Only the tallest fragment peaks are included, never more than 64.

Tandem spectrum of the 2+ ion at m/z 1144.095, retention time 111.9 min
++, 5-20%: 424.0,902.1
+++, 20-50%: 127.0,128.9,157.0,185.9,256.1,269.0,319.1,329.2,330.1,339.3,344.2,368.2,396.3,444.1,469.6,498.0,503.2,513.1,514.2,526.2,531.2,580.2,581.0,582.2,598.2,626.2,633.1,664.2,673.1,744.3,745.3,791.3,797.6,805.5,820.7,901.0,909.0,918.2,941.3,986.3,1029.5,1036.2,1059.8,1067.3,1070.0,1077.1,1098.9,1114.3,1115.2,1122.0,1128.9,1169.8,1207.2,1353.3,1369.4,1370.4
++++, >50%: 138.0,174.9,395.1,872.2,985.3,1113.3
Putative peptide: KFANSLTGVQQQLQAFSTYR
Reliability: 0.90
Elemental formula: C102H159N29O31
Monoisotopic mass: 2286.1757 Da
Share of listed intensity explained: 37%
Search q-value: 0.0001
Protein's organism: Homo sapiens
Order not fixed by the main ion series: K1-V9, S17-Y19
Matched peaks:
m/z 174.9: y1
m/z 526.2: y4
m/z 673.1: y5
m/z 744.3: y6
m/z 872.2: y7
m/z 985.3: y8
m/z 1113.3: y9
m/z 1369.4: y11
m/z 918.2: b9
m/z 157.0: y1-18
m/z 444.1: b4-17
m/z 531.2: b5-17
m/z 745.3: b7-17
m/z 1029.5: b10-17
m/z 319.1: a3
m/z 633.1: a6
m/z 791.3: a8
m/z 986.3: y8+i
m/z 1114.3: y9+i
m/z 1370.4: y11+i

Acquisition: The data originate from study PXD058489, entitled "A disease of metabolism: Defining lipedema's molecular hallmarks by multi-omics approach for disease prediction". Origin (species): Homo sapiens. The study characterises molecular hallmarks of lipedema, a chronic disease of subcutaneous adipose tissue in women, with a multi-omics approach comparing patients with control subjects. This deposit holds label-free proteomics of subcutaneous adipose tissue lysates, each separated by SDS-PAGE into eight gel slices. The digest was prepared with trypsin. MS/MS acquired on Orbitrap Fusion Lumos. MS2 resolution: low (0.5 m/z tolerance).